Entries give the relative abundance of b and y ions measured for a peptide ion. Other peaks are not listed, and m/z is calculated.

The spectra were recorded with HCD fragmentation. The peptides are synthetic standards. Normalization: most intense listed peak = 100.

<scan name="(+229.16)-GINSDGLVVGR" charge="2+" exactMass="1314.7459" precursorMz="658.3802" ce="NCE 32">
<msms>
<pt mz="175.119" intensity="20.0" assignment="y1"/>
<pt mz="232.140" intensity="6.0" assignment="y2"/>
<pt mz="287.192" intensity="9.0" assignment="b1"/>
<pt mz="331.209" intensity="6.0" assignment="y3"/>
<pt mz="400.276" intensity="12.0" assignment="b2"/>
<pt mz="430.277" intensity="3.0" assignment="y4"/>
<pt mz="514.319" intensity="7.0" assignment="b3"/>
<pt mz="600.383" intensity="100.0" assignment="y6"/>
<pt mz="715.410" intensity="5.0" assignment="y7"/>
<pt mz="716.378" intensity="74.0" assignment="b5"/>
<pt mz="773.399" intensity="29.0" assignment="b6"/>
<pt mz="802.442" intensity="10.0" assignment="y8"/>
<pt mz="886.483" intensity="49.0" assignment="b7"/>
<pt mz="916.485" intensity="22.0" assignment="y9"/>
<pt mz="985.552" intensity="40.0" assignment="b8"/>
<pt mz="1029.569" intensity="10.0" assignment="y10"/>
<pt mz="1084.620" intensity="14.0" assignment="b9"/>
<pt mz="1141.641" intensity="16.0" assignment="b10"/>
</msms>
</scan>

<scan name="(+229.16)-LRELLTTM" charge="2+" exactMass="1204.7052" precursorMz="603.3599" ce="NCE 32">
<msms>
<pt mz="150.058" intensity="32.0" assignment="y1"/>
<pt mz="251.106" intensity="48.0" assignment="y2"/>
<pt mz="343.254" intensity="17.0" assignment="b1"/>
<pt mz="371.245" intensity="8.0" assignment="b4^2"/>
<pt mz="427.787" intensity="26.0" assignment="b5^2"/>
<pt mz="478.311" intensity="71.0" assignment="b6^2"/>
<pt mz="528.834" intensity="100.0" assignment="b7^2"/>
<pt mz="741.482" intensity="9.0" assignment="b4"/>
<pt mz="854.566" intensity="40.0" assignment="b5"/>
<pt mz="955.614" intensity="39.0" assignment="b6"/>
<pt mz="1056.661" intensity="12.0" assignment="b7"/>
</msms>
</scan>

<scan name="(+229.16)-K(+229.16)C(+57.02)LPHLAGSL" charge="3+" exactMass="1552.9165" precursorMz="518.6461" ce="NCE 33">
<msms>
<pt mz="110.071" intensity="4.0" assignment="Imm-H"/>
<pt mz="132.102" intensity="4.0" assignment="y1"/>
<pt mz="219.134" intensity="7.0" assignment="y2"/>
<pt mz="276.155" intensity="2.0" assignment="y3"/>
<pt mz="294.218" intensity="1.0" assignment="b1^2"/>
<pt mz="347.193" intensity="2.0" assignment="y4"/>
<pt mz="374.233" intensity="4.0" assignment="b2^2"/>
<pt mz="430.775" intensity="23.0" assignment="b3^2"/>
<pt mz="460.277" intensity="1.0" assignment="y5"/>
<pt mz="479.301" intensity="7.0" assignment="b4^2"/>
<pt mz="547.831" intensity="100.0" assignment="b5^2"/>
<pt mz="604.373" intensity="11.0" assignment="b6^2"/>
<pt mz="639.891" intensity="7.0" assignment="b7^2"/>
<pt mz="668.402" intensity="5.0" assignment="b8^2"/>
<pt mz="711.918" intensity="3.0" assignment="b9^2"/>
<pt mz="860.543" intensity="2.0" assignment="b3"/>
</msms>
</scan>

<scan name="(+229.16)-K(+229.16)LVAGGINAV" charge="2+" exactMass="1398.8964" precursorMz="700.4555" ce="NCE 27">
<msms>
<pt mz="189.123" intensity="2.0" assignment="y2"/>
<pt mz="303.166" intensity="6.0" assignment="y3"/>
<pt mz="464.323" intensity="3.0" assignment="b5^2"/>
<pt mz="492.834" intensity="9.0" assignment="b6^2"/>
<pt mz="530.293" intensity="1.0" assignment="y6"/>
<pt mz="549.376" intensity="31.0" assignment="b7^2"/>
<pt mz="587.428" intensity="3.0" assignment="b1"/>
<pt mz="601.330" intensity="2.0" assignment="y7"/>
<pt mz="606.397" intensity="71.0" assignment="b8^2"/>
<pt mz="641.916" intensity="100.0" assignment="b9^2"/>
<pt mz="799.581" intensity="3.0" assignment="b3"/>
<pt mz="870.618" intensity="3.0" assignment="b4"/>
<pt mz="927.639" intensity="1.0" assignment="b5"/>
<pt mz="984.661" intensity="2.0" assignment="b6"/>
<pt mz="1097.745" intensity="5.0" assignment="b7"/>
</msms>
</scan>

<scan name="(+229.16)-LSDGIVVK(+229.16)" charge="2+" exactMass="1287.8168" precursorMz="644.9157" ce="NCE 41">
<msms>
<pt mz="343.254" intensity="50.0" assignment="b1"/>
<pt mz="344.252" intensity="4.0" assignment="y4^2"/>
<pt mz="376.276" intensity="94.0" assignment="y1"/>
<pt mz="430.286" intensity="19.0" assignment="b2"/>
<pt mz="475.344" intensity="62.0" assignment="y2"/>
<pt mz="545.313" intensity="100.0" assignment="b3"/>
<pt mz="574.413" intensity="49.0" assignment="y3"/>
<pt mz="602.335" intensity="64.0" assignment="b4"/>
<pt mz="715.419" intensity="79.0" assignment="b5"/>
<pt mz="744.518" intensity="55.0" assignment="y5"/>
<pt mz="814.487" intensity="57.0" assignment="b6"/>
<pt mz="859.545" intensity="9.0" assignment="y6"/>
<pt mz="913.556" intensity="23.0" assignment="b7"/>
<pt mz="946.577" intensity="29.0" assignment="y7"/>
</msms>
</scan>